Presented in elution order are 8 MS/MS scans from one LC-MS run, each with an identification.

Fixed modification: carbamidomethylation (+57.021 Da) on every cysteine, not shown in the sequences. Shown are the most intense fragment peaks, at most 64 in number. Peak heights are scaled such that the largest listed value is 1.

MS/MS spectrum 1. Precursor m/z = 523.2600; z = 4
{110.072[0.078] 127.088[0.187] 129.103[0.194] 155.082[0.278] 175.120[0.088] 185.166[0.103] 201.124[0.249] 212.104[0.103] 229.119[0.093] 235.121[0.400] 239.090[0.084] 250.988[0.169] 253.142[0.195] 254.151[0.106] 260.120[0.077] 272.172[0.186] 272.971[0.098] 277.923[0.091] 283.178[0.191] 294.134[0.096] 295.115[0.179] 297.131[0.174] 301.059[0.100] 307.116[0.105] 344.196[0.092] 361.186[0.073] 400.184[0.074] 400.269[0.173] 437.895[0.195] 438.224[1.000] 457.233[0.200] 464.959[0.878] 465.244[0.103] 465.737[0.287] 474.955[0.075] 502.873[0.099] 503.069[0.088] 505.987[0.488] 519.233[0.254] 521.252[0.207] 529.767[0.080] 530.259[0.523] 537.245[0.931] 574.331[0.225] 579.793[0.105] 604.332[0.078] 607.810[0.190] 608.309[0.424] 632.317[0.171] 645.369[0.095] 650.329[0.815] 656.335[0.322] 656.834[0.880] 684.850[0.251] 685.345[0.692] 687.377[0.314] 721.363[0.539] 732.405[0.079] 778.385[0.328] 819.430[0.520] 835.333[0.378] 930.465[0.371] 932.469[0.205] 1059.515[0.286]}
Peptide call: HPSSQLAGPGVEGGEGTQ[+0.9840]KPR
Estimated confidence: probable, 90%
Also possible: none found
Identified fragments: imm H (110.072), int(GP-CO) (127.088), int(GP) (155.082), y1 (175.120), int(VE-CO) (201.124), int(GPG) (212.104), int(VE) (229.119), b2 (235.121), int(PGV) (254.151), b5-H2O++ (260.120), y2 (272.172), y6++ (344.196), b7++ (361.186), int(PSSQ) (400.184), y3 (400.269), b9++ (438.224), y14+++ (457.233), y9++ (465.737), b5-H2O (519.233), y10-H2O++ (521.252), y10++ (530.259), b5 (537.245), y11++ (579.793), y12++ (608.309), b6-H2O (632.317), b6 (650.329), y13++ (656.834), y14++ (685.345), y6 (687.377), b7 (721.363), b8 (778.385), y9 (930.465), b10 (932.469), y10 (1059.515)

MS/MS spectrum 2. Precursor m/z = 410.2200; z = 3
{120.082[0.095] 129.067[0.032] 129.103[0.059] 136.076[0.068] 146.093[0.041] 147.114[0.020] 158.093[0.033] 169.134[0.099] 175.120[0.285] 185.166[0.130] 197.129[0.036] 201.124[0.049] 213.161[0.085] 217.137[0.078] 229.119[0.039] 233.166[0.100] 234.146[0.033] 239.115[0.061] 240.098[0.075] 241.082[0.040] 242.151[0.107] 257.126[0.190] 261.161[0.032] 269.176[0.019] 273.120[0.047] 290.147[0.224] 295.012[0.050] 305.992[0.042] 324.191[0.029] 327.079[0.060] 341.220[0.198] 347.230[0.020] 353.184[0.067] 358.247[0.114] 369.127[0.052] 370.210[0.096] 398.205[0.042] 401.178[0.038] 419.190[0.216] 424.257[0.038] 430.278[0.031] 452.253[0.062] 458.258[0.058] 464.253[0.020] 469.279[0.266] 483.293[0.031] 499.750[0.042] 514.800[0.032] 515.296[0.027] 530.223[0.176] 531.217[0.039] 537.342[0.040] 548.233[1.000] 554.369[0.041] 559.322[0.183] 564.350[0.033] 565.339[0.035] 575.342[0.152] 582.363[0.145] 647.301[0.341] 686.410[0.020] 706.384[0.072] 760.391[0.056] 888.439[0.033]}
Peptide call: VLQQLVEEDR
Estimated confidence: probable, 90%
Also possible: none found
Identified fragments: y1-NH3 (158.093), y1 (175.120), a2 (185.166), int(VE-CO) (201.124), b2 (213.161), int(VE) (229.119), int(LQ) (242.151), int(QQ) (257.126), y2-NH3 (273.120), y2 (290.147), b3-NH3 (324.191), b3 (341.220), int(LQQ) (370.210), y3-H2O (401.178), y3 (419.190), b4-NH3 (452.253), b4 (469.279), int(LQQL) (483.293), y8-H2O++ (499.750), y4-H2O (530.223), y4 (548.233), a5 (554.369), b5-H2O (564.350), b5-NH3 (565.339), b5 (582.363), y5 (647.301), y6 (760.391), y7 (888.439)

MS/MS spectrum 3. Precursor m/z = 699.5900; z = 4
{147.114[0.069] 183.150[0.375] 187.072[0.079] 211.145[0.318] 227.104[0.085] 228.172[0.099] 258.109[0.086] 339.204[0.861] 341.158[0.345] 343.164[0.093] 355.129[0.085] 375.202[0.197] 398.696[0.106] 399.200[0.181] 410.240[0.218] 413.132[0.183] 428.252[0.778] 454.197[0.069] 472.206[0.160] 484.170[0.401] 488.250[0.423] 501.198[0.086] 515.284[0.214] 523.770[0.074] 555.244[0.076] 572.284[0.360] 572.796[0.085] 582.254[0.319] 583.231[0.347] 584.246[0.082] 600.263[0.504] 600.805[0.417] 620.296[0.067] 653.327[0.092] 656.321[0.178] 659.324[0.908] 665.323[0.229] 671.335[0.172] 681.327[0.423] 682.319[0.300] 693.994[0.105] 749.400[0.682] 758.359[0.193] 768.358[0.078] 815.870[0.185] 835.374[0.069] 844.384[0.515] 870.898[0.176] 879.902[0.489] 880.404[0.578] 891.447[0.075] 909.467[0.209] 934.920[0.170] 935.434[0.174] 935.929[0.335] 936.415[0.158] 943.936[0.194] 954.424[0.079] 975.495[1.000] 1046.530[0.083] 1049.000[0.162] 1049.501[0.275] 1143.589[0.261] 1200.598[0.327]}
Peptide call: QEN[+0.9840]GAVVPLQAGDGEEGPAPEPHSPPSK
Estimated confidence: probable, 90%
Also possible: none found
Identified fragments: y1 (147.114), int(PL-CO) (183.150), int(GE) (187.072), int(PL) (211.145), int(PE) (227.104), b2 (258.109), int(PLQ) (339.204), int(N[+0.9840]GAV) (343.164), b3-H2O (355.129), y7++ (375.202), y4-H2O (410.240), b4-NH3 (413.132), y4 (428.252), b5-NH3 (484.170), y9++ (488.250), b5 (501.198), y5 (515.284), y10++ (523.770), b6-H2O (582.254), b6-NH3 (583.231), b6 (600.263), y12++ (600.805), y13-H2O++ (656.321), y13++ (665.323), b7-H2O (681.327), y7 (749.400), y15++ (758.359), y16++ (815.870), y17-H2O++ (835.374), y17++ (844.384), y18-H2O++ (870.898), y18++ (879.902), y18++ 13C (880.404), b9 (909.467), y19-H2O++ (934.920), y19++ (943.936), y9 (975.495), y10 (1046.530), y21++ (1049.000), y21++ 13C (1049.501), y11 (1143.589), y12 (1200.598)

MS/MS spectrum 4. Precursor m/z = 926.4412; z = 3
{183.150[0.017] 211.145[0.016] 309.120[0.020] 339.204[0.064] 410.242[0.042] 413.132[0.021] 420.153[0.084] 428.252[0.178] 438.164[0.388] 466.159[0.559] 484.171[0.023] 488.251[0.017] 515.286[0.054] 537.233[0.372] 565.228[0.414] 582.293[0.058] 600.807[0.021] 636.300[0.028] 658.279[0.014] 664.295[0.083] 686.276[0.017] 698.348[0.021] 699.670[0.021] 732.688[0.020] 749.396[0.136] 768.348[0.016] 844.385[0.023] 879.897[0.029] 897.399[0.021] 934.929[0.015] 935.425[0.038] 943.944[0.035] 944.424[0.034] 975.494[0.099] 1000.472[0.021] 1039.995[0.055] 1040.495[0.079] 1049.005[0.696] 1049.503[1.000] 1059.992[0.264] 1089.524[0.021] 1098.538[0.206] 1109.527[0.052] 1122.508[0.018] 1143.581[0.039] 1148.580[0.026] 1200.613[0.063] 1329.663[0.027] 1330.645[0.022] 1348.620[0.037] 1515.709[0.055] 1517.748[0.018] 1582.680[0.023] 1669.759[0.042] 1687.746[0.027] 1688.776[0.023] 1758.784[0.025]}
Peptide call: [-17.0265]-QENGAVVPLQAGDGEEGPAPEPHSPPSK
Estimated confidence: secure, 99%
Also possible: none found
Identified fragments: int(PL-CO) (183.150), int(PL) (211.145), int(PLQ) (339.204), y4-H2O (410.242), y4 (428.252), b5-NH3 (466.159), y9++ (488.251), y5 (515.286), b6-NH3 (565.228), int(PLQAGD) (582.293), y12++ (600.807), b7-NH3 (664.295), y7 (749.396), y17++ (844.385), y18++ (879.897), y19-H2O++ (934.929), y19-NH3++ (935.425), y19++ (943.944), y9 (975.494), y20++ (1000.472), y21-H2O++ (1039.995), y21-NH3++ (1040.495), y21++ (1049.005), y21++ 13C (1049.503), y22-H2O++ (1089.524), y22++ (1098.538), y11 (1143.581), y12 (1200.613), y13 (1329.663), y15 (1515.709), y17-H2O (1669.759), y17 (1687.746), y18 (1758.784)

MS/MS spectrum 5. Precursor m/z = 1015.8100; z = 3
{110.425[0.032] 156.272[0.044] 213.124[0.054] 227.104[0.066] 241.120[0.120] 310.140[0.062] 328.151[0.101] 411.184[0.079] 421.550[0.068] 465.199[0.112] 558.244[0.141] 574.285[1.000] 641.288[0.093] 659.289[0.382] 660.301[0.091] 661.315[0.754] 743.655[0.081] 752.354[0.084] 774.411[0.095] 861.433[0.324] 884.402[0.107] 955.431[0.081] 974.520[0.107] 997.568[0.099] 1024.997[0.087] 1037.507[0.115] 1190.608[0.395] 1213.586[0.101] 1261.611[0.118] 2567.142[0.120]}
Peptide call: AGLAPETTETPAGASETAQATDLSLSPGGESK isolated at M+1
Estimated confidence: probable, 85%
Also possible: AGLAPETTETPAGASETAQ[+0.9840]ATDLSLSPGGESK [outside chance, 5%]
Identified fragments for the leading candidate: int(PE) (227.104), int(PET-H2O) (310.140), int(PET) (328.151), int(PETTE) (558.244), y6 (574.285), int(PETTET) (659.289), y7 (661.315), y8 (774.411), y9 (861.433), y10 (974.520), y22++ (1037.507), y12 (1190.608), y13 (1261.611)

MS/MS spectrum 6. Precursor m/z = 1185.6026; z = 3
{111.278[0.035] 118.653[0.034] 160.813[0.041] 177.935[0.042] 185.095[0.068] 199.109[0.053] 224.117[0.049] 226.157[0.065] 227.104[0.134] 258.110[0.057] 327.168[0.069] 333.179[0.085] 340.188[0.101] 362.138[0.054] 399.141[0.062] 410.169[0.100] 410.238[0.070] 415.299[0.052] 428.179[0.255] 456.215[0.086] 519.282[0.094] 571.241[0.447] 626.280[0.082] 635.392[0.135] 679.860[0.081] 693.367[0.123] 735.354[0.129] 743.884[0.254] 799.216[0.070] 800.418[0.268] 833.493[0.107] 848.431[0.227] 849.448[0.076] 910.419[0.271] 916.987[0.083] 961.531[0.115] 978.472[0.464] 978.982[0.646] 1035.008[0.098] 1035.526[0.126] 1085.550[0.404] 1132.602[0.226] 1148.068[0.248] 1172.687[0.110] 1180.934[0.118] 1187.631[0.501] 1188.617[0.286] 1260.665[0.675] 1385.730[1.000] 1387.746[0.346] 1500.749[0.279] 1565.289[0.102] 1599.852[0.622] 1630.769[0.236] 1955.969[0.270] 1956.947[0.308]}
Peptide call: PDSQPTPKPALQPELPTQEDPTPEILSESVGEK
Estimated confidence: probable, 90%
Also possible: none found
Identified fragments: a2 (185.095), int(PT) (199.109), int(PK) (226.157), int(PE) (227.104), int(QE) (258.110), int(QPT) (327.168), y3 (333.179), int(PEL) (340.188), b4-H2O (410.169), b4 (428.179), y5 (519.282), int(PTQED) (571.241), b6 (626.280), int(PKPALQ) (635.392), y13++ (693.367), y7 (735.354), b14++ (743.884), b15++ (800.418), y8 (848.431), y9 (961.531), y18++ (978.472), y18++ 13C (978.982), y19++ (1035.008), b20++ (1085.550), b11 (1132.602), y21++ (1148.068), y11 (1187.631), b12 (1260.665), y13 (1385.730), y14 (1500.749), b15 (1599.852), y18 (1955.969)

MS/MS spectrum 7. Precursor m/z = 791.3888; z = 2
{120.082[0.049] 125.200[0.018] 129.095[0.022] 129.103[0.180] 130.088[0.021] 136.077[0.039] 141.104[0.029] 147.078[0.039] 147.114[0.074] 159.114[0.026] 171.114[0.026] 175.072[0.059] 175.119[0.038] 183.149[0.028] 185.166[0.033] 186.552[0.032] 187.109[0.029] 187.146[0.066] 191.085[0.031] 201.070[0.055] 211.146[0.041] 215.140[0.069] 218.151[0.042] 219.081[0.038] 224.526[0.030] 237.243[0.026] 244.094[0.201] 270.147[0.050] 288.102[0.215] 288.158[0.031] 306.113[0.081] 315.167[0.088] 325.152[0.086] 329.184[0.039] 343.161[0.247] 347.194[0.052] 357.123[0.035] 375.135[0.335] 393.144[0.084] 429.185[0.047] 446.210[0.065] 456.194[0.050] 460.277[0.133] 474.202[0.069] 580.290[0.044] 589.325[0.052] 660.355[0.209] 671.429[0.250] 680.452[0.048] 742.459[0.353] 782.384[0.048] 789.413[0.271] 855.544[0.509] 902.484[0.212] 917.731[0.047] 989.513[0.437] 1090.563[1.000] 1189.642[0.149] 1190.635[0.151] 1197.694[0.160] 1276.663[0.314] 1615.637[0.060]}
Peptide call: SSMSVTSLEAELQ[+0.9840]AK
Estimated confidence: secure, 99%
Also possible: none found
Identified fragments: y1-H2O (129.103), y1-NH3 (130.088), a2 (147.078), y1 (147.114), int(SV-CO) (159.114), b2 (175.072), int(SV) (187.109), int(SM-CO) (191.085), int(SM-H2O) (201.070), y2 (218.151), int(SM) (219.081), int(SVT-H2O) (270.147), b3-H2O (288.102), int(SVT) (288.158), b3 (306.113), y3-H2O (329.184), y3 (347.194), b4-H2O (375.135), b4 (393.144), y4 (460.277), b5-H2O (474.202), y5 (589.325), y6 (660.355), parent-H2O++ (782.384), y7 (789.413), y8 (902.484), y9 (989.513), y10 (1090.563), y11 (1189.642), y11 13C (1190.635), y12 (1276.663)

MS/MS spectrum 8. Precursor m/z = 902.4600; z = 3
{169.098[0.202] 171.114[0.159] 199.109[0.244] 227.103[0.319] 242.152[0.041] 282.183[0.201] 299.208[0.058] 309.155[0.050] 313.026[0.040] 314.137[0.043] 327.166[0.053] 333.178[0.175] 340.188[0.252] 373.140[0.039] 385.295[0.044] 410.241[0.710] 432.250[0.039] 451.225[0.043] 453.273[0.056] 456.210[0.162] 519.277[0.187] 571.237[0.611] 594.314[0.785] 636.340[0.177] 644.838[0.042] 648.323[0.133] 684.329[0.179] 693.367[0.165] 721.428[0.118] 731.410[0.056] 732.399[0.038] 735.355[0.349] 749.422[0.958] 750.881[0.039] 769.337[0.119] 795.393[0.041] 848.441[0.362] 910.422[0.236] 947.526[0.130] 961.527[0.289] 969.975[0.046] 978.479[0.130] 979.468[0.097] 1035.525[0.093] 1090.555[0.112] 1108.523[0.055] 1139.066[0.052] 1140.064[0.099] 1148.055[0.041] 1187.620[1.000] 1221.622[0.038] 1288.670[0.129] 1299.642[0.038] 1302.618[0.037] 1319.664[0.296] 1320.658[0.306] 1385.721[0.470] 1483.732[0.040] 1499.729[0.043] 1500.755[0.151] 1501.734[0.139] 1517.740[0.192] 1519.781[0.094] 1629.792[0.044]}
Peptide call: PALQPELPTQEDPTPEILSESVGEK isolated at M+1
Estimated confidence: probable, 90%
Also possible: none found
Identified fragments: b2 (169.098), int(PT-CO) (171.114), int(PT) (199.109), int(PE) (227.103), int(LQ) (242.152), b3 (282.183), int(PTQ-H2O) (309.155), int(DPT) (314.137), int(PTQ) (327.166), y3 (333.178), int(PEL) (340.188), int(QED) (373.140), b4 (410.241), y4 (432.250), int(PEIL) (453.273), int(PTQE) (456.210), y5 (519.277), int(PTQED) (571.237), y11++ (594.314), b6 (636.340), y12++ (644.838), y6 (648.323), y13++ (693.367), a7 (721.428), b7-H2O (731.410), b7-NH3 (732.399), y7 (735.355), b7 (749.422), y14++ (750.881), y8 (848.441), b9 (947.526), y9 (961.527), y18-NH3++ (969.975), y18++ (978.479), y21-H2O++ (1139.066), y11 (1187.620), y12 (1288.670), b12-NH3 (1302.618), b12 (1319.664), b12 13C (1320.658), y13 (1385.721), y14-NH3 (1483.732), b14-H2O (1499.729), y14 (1500.755), b14 (1517.740), y15 (1629.792)

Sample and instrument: Organism: Homo sapiens. Peptides were produced with trypsin as the protease. The fragments were produced by HCD.